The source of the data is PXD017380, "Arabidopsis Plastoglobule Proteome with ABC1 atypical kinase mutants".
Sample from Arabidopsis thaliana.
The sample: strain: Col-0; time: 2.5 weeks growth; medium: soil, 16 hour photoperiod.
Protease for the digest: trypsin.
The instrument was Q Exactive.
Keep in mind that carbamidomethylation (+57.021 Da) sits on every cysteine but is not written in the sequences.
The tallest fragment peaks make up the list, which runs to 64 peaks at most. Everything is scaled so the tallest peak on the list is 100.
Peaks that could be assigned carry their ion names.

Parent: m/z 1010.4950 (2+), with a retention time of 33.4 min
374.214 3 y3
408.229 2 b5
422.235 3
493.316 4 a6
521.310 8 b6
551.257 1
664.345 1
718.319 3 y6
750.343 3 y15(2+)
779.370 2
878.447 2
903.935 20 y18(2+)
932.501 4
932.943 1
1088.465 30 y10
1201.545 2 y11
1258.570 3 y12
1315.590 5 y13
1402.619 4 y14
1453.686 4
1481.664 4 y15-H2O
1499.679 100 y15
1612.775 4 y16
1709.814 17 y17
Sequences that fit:
1. VGGPPLPSGGLPGTDNS[Formyl]DQAR (confidence 0.80)